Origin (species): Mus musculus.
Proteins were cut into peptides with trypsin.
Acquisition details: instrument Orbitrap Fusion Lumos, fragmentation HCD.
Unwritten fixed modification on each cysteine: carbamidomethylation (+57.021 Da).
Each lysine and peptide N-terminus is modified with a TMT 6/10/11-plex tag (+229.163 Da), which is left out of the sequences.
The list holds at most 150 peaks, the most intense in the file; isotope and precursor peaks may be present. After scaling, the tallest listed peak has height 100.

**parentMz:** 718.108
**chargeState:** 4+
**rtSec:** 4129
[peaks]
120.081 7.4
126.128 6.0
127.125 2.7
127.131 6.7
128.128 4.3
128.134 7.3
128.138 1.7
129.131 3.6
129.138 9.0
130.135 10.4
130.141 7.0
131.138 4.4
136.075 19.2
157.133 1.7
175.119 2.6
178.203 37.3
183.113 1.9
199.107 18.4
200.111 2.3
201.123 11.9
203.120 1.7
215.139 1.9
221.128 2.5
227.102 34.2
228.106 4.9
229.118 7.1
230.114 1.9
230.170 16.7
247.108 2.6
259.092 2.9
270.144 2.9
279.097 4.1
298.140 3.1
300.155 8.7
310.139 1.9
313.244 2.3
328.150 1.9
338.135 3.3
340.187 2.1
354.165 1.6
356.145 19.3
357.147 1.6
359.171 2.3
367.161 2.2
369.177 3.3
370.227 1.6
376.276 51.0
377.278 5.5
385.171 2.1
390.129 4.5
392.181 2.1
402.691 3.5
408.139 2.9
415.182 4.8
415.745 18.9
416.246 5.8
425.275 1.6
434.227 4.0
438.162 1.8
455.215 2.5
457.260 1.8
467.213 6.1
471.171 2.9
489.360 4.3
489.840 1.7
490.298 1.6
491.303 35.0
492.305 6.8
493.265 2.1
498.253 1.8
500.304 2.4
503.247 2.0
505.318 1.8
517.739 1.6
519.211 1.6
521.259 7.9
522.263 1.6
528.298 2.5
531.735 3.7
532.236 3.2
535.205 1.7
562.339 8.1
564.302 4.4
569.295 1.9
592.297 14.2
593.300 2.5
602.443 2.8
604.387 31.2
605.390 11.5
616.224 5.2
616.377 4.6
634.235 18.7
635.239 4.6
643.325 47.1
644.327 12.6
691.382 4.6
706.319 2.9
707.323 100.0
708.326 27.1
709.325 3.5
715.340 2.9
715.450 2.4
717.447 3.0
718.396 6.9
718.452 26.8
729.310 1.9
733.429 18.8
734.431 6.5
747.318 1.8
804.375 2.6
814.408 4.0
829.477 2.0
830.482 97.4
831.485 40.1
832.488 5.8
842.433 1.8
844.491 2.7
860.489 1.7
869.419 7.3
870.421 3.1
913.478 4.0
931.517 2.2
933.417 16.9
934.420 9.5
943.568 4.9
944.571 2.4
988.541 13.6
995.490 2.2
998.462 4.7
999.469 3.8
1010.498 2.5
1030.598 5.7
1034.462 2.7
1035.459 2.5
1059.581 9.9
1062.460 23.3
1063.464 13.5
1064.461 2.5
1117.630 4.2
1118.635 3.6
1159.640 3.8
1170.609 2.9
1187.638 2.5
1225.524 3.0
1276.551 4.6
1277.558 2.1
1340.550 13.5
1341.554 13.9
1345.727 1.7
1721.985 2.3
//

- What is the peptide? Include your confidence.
  GM(ox)SADPEEYDLADLSSLPEIDK
Reliability: 0.99

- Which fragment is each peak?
  126.13 (reporter ion), 127.13 (reporter ion), 127.13 (reporter ion), 128.13 (reporter ion), 128.13 (reporter ion), 128.14 (reporter ion), 129.13 (reporter ion), 129.14 (reporter ion), 130.14 (reporter ion), 130.14 (reporter ion), 131.14 (reporter ion), 136.08 (Y immonium), 183.11 (int(LS-H2O)), 199.11 (int(PE-CO)), 200.11 (int(PE-CO) iso1), 201.12 (int(LS)), 227.10 (int(PE)), 228.11 (int(PE) iso1), 229.12 (int(DL)), 230.17 (tag ion), 259.09 (int(EE)), 279.10 (int(YD)), 300.16 (int(DLA)), 338.14 (int(PEE-H2O)), 340.19 (int(LPE)), 356.15 (int(PEE)), 357.15 (int(PEE) iso1), 370.23 (b2-CH4SO), 376.28 (y1), 377.28 (y1 iso1), 390.13 (int(EYD-H2O)), 392.18 (int(YDL)), 408.14 (int(EYD)), 415.18 (int(DLAD)), 415.75 (y5++), 416.25 (y5++ iso1), 434.23 (b2), 455.22 (int(PEID)), 457.26 (b3-CH4SO), 471.17 (int(DPEE)), 491.30 (y2), 492.31 (y2 iso1), 493.27 (a3), 503.25 (b3-H2O), 519.21 (int(PEEY)), 521.26 (b3), 522.26 (b3 iso1), 528.30 (b4-CH4SO), 564.30 (a4), 592.30 (b4), 593.30 (b4 iso1), 604.39 (y3), 605.39 (y3 iso1), 634.24 (int(PEEYD)), 635.24 (int(PEEYD) iso1), 643.33 (b5-CH4SO), 644.33 (b5-CH4SO iso1), 707.32 (b5), 708.33 (b5 iso1), 709.33 (b5 iso2), 733.43 (y4), 734.43 (y4 iso1), 747.32 (int(PEEYDL)), 804.38 (b6), 830.48 (y5), 831.49 (y5 iso1), 832.49 (y5 iso2), 869.42 (b7-CH4SO), 870.42 (b7-CH4SO iso1), 933.42 (b7), 934.42 (b7 iso1), 943.57 (y6), 944.57 (y6 iso1), 998.46 (b8-CH4SO), 999.47 (b8-CH4SO iso1), 1030.60 (y7), 1034.46 (a8), 1035.46 (a8 iso1), 1062.46 (b8), 1063.46 (b8 iso1), 1064.46 (b8 iso2), 1117.63 (y8), 1118.64 (y8 iso1), 1225.52 (b9), 1276.55 (b10-CH4SO), 1277.56 (b10-CH4SO iso1), 1340.55 (b10), 1341.55 (b10 iso1)